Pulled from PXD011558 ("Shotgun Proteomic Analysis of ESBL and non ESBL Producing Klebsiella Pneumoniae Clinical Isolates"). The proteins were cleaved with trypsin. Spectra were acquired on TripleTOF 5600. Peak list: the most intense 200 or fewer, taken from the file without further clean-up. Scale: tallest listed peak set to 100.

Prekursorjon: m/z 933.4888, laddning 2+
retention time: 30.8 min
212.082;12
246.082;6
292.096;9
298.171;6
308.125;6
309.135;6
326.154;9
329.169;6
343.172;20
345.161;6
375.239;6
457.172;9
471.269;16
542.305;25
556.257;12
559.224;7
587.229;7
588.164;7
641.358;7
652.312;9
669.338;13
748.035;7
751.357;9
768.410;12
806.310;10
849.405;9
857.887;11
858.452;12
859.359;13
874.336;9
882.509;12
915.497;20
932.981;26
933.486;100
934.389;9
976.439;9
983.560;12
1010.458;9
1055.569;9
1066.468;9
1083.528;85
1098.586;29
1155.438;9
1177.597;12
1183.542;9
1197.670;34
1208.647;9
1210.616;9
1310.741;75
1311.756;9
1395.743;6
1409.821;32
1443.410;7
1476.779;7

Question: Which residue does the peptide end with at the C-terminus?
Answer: R = arginine.

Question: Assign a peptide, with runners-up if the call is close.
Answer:
- NPNMVIVDTQIVAGAPAR [99%]

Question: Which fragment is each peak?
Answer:
1310.741 → y13
1197.670 → y12
1409.821 → y14
1098.586 → y11
542.305 → y6
471.269 → y5
669.338 → b6
882.509 → y9
768.410 → b7
556.257 → b5
983.560 → y10
326.154 → b3
652.312 → b6-NH3
1311.756 → y13 M+1
641.358 → y7
345.161 → int NMV
1395.743 → b13

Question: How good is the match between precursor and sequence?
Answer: Referenced to the computed m/z of 933.4987, the error is -10.6 ppm.

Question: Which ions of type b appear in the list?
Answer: b3, b5, b6, b7 and b13.

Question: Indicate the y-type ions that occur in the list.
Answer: y5, y6, y7, y9, y10, y11, y12, y13 and y14.